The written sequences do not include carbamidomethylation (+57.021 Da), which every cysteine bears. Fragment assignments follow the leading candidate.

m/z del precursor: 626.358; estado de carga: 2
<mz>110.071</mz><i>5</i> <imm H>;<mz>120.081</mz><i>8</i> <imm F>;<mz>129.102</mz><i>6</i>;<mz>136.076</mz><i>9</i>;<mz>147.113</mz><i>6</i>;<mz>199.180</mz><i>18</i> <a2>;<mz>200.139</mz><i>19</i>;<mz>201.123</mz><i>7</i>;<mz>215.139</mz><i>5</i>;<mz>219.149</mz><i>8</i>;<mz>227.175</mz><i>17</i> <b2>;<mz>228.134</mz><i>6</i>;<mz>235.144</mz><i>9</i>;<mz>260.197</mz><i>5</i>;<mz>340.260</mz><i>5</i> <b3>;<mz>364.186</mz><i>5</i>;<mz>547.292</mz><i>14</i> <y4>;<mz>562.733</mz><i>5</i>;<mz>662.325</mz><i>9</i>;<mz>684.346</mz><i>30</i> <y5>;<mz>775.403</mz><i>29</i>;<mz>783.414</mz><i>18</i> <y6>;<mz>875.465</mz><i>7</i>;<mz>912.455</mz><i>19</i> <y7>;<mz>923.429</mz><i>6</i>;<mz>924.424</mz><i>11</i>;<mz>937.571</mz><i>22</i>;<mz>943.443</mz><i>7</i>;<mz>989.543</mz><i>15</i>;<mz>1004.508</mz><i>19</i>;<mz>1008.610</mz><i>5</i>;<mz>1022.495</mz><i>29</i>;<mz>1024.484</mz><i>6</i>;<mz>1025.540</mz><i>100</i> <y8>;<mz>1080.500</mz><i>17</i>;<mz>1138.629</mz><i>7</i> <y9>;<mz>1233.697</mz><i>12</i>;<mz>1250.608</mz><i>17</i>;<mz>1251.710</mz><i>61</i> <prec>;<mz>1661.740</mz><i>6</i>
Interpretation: LILEVHQFSR[Label:13C(6)15N(4)]
Posterior probability: 0.99
Modifications: a heavy SILAC label on R10 | Molecular formula: C51[13C]6H92N12[15N]4O15 | Calculated mass: 1250.7011 Da | Share of listed intensity explained: 49% | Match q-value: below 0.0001 | From protein: Spectrin beta chain, non-erythrocytic 1 (SPTBN1, Q01082) | Position in protein: 2015-2024 | Protein's organism: Homo sapiens | Measured neutral mass: 1250.701 Da

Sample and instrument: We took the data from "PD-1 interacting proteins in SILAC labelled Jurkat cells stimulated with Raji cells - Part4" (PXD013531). Sample source (organism): Homo sapiens. Experimental condition: strain: Jurkat T cells with heavy-labelled Raji B cells; material: PD-1-OST affinity-purified complexes from cell lysate; extract: Strep-Tactin affinity purification. Enzyme used for proteolysis: trypsin. Source instrument: Orbitrap Fusion Lumos. The software merged each recognised isotope cluster into one peak at charge 1.